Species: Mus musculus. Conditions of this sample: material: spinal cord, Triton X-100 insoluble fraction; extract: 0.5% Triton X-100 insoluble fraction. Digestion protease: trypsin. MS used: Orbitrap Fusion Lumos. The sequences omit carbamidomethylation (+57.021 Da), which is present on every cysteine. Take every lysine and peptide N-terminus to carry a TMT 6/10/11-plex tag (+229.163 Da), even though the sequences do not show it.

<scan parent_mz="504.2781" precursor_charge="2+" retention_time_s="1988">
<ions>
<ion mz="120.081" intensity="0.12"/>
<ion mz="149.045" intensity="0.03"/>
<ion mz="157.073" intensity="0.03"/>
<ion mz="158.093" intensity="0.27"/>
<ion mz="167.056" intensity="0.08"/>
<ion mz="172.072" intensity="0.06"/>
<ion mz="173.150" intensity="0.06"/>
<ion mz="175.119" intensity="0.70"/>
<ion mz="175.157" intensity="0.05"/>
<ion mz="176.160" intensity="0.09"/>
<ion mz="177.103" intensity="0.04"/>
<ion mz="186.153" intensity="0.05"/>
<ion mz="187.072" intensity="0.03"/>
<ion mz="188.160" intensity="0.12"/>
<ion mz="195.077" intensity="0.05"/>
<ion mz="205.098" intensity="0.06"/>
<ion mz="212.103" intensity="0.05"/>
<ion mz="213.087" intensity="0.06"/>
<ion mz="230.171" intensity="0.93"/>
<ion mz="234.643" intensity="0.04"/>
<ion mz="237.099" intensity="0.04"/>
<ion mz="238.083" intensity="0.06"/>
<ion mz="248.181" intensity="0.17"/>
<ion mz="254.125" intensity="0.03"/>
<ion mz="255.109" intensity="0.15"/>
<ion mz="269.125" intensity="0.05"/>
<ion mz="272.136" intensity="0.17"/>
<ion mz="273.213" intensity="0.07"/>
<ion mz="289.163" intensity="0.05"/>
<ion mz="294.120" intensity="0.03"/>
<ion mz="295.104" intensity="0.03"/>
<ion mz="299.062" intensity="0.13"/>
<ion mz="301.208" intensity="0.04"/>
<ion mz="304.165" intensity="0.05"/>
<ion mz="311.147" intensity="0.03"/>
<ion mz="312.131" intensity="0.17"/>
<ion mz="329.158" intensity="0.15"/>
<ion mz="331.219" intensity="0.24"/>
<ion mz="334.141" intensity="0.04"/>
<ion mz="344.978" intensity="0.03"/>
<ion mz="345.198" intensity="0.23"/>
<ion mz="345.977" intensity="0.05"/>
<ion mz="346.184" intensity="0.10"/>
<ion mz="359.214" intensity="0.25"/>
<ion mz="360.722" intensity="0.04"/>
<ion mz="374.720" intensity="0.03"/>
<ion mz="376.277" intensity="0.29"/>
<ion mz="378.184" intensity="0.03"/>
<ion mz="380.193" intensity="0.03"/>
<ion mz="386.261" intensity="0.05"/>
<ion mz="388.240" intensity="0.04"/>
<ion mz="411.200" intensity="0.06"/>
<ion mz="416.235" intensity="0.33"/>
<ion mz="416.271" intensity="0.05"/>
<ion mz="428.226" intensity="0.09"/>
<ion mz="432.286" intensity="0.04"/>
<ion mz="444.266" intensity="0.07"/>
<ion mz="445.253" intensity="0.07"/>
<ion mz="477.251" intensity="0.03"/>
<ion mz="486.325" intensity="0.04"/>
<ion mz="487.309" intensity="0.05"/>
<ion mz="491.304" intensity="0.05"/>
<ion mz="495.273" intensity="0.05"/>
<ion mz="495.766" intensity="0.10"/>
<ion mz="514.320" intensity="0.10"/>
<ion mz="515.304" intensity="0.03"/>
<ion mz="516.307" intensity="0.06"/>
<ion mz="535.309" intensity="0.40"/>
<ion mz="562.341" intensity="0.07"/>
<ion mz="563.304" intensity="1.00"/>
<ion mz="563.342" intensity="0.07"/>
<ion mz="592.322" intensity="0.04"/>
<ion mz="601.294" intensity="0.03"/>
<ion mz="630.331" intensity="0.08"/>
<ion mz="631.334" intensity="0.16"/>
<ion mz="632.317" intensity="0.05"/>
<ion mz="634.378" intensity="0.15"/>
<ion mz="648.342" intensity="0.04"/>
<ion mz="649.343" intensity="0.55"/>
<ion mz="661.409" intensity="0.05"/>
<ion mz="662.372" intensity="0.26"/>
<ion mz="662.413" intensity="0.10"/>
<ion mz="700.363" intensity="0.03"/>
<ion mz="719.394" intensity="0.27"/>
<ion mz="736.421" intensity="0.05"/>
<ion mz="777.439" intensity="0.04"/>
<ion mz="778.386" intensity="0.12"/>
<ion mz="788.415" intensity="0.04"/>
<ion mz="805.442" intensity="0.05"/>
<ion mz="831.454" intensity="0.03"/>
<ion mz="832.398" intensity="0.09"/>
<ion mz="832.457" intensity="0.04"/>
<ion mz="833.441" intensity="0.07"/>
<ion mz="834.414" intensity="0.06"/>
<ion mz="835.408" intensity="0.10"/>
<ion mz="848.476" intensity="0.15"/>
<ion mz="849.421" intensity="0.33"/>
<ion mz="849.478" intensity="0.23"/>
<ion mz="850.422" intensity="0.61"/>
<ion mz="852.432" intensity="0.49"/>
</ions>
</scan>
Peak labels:
175.12 → y1
289.16 → y2
346.18 → y3
445.25 → y4
592.32 → y5
649.34 → y6
359.21 → b1
416.24 → b2
563.30 → b3
662.37 → b4
719.39 → b5
833.44 → b6
158.09 → y1-NH3
272.14 → y2-NH3
329.16 → y3-NH3
428.23 → y4-NH3
632.32 → y6-NH3
331.22 → a1
388.24 → a2
535.31 → a3
634.38 → a4
805.44 → a6
495.27 → parent-H2O²⁺
495.77 → parent-NH3²⁺
172.07 → internal GN
177.10 → internal GF-CO
205.10 → internal GF
304.17 → internal GFV
120.08 → imm. F
230.17 → cleaved tag
Peptide call: EGFVGNR
ID confidence: very high
Alternatives: none close
Modified residues: only the fixed ones
Chemical formula: C41[13C]4H71N12[15N]O13
Error: +1.7 ppm
Explained intensity: 52%
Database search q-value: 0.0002
Protein match: Laminin subunit gamma-1 (Lamc1, P02468)
Protein positions: 1003-1009
Organism: Mus musculus
Precursor neutral mass: 1006.542 Da
Residues whose order the peaks leave open: none